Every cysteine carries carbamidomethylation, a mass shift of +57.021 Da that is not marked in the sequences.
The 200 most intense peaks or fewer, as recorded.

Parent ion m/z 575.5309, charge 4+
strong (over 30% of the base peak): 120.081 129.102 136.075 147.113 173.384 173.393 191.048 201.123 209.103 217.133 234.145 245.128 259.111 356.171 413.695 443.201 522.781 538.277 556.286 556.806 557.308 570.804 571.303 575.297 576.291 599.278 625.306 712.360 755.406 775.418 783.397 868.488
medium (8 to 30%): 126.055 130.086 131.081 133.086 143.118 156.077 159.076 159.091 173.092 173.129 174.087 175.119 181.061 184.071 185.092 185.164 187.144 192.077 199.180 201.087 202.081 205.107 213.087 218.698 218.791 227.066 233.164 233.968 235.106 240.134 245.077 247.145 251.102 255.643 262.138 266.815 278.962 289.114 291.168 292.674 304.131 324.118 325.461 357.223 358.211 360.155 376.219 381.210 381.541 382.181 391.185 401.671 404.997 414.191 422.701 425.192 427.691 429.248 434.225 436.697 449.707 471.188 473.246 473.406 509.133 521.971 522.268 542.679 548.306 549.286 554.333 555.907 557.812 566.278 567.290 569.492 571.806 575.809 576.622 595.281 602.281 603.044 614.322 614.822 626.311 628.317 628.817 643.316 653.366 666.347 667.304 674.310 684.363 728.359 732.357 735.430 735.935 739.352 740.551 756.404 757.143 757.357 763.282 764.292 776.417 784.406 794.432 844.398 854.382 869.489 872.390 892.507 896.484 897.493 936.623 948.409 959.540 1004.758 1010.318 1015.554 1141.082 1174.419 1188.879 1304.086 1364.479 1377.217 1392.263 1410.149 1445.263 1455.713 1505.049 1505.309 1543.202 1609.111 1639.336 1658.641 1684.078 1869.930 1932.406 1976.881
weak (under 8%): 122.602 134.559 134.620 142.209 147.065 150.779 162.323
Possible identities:
- AHFSISNS[Formyl]AEDPFIAIHAESK 0.85
Modified residues: formylation on S8
Observed mass: 2298.094 Da
Assignments: 120.081 -> imm F; 129.102 -> y1-H2O; 130.086 -> y1-NH3; 147.113 -> y1; 173.092 -> y3-H2O²⁺; 209.103 -> b2; 234.145 -> y2; 356.171 -> b3; 358.211 -> int PFI; 360.155 -> int DPF; 425.192 -> b4-H2O; 427.691 -> b8-H2O²⁺; 429.248 -> int PFIA; 434.225 -> y4; 436.697 -> b8²⁺; 443.201 -> b4; 538.277 -> b5-H2O; 556.286 -> b5; 556.806 -> y10²⁺; 557.308 -> y10²⁺ isotope; 557.812 -> y10²⁺ 2nd isotope; 614.322 -> y11²⁺; 614.822 -> y11²⁺ isotope; 625.306 -> b6-H2O; 626.311 -> b6-H2O isotope; 643.316 -> b6; 684.363 -> y6; 739.352 -> b7-H2O; 755.406 -> y7; 756.404 -> y7 isotope; 757.357 -> b7; 844.398 -> a8; 854.382 -> b8-H2O; 868.488 -> y8; 869.489 -> y8 isotope; 872.390 -> b8; 1015.554 -> y9

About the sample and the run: The sample: organism: human gut microbiota; material: fecal microbes (stool). The proteins underwent trypsin digestion. Spectra from Orbitrap Fusion, fragmentation method HCD.